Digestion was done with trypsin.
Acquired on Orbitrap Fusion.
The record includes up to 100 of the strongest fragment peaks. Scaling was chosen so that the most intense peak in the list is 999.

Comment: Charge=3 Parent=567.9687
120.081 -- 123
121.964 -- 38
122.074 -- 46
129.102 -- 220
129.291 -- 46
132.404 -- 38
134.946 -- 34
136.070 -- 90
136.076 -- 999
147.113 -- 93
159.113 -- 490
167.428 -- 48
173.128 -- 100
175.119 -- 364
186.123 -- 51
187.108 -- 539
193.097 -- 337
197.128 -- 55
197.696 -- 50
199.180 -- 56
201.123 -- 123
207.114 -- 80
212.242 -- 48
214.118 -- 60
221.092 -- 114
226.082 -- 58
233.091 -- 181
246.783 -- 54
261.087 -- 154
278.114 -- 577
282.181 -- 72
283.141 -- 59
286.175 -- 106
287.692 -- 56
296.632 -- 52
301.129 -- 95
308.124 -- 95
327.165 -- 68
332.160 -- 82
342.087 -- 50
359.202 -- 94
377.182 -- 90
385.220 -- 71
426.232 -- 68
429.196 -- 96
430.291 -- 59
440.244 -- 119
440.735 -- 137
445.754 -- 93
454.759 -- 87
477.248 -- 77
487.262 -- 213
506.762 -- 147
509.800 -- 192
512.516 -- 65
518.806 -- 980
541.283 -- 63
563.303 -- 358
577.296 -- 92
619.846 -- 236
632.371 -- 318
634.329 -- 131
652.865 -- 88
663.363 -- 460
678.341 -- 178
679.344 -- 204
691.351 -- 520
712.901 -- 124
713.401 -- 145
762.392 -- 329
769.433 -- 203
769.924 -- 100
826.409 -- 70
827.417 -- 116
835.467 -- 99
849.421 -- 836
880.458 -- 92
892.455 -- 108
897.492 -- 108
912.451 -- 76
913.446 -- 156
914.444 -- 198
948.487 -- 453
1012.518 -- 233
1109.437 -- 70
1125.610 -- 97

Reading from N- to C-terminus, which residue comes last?
R (arginine).

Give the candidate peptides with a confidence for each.
YNVSLLDQHSELKR
How sure: 99%

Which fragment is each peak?
136.076 → immonium Y
175.119 → y(1)
261.087 → b(2)-NH3
278.114 → b(2)
377.182 → b(3)
385.220 → y(6)^2
440.244 → y(7)-H2O^2
440.735 → y(7)-NH3^2
506.762 → y(8)^2
563.303 → y(9)^2
577.296 → b(5)
619.846 → y(10)^2
632.371 → y(5)
663.363 → y(11)^2
712.901 → y(12)^2
713.401 → y(12)^2 isotope
769.433 → y(6)
769.924 → y(13)^2
880.458 → y(7)-NH3
897.492 → y(7)
1012.518 → y(8)
1125.610 → y(9)